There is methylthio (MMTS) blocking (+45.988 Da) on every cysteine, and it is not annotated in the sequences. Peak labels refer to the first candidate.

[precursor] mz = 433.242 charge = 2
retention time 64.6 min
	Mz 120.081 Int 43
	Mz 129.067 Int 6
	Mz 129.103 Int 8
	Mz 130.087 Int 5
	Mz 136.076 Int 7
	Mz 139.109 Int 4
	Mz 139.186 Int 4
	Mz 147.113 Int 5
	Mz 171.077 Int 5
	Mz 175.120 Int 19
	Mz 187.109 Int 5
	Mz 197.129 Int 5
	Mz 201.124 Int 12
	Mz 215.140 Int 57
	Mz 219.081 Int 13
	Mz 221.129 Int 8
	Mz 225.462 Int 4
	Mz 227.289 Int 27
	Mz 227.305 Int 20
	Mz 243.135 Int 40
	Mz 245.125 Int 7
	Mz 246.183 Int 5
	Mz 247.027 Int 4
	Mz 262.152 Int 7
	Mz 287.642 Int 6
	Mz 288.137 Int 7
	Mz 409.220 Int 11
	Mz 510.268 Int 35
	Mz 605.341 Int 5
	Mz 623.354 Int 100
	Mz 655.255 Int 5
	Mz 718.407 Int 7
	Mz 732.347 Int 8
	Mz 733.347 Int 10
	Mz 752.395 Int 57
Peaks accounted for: {"y5": 623.354, "a2": 215.140, "y6": 752.395, "imm. F": 120.081, "b2": 243.135, "y4": 510.268, "y1": 175.120, "y3": 409.220, "y2-NH3": 245.125, "y2": 262.152, "y5-H2O": 605.341}
Peptide: IELTFSR [0.99]
Mods: none; Formula: C39H64N10O12; Monoisotopic mass: 864.4705 Da; Explained intensity: 67%; Backbone bonds with an ion: 6 of 6; Order taken from the database: none

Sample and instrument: Species: Arabidopsis thaliana. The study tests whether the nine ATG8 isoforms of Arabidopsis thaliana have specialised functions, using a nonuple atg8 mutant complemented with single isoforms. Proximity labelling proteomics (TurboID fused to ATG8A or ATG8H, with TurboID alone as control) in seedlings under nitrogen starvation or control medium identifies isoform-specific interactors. Recorded for this sample: strain: Col-0; material: seedlings, 7-day-old; extract: streptavidin pull-down of biotinylated proteins, on-bead trypsin digest. Cleavage enzyme: trypsin. Instrument: Orbitrap Exploris 480, HCD.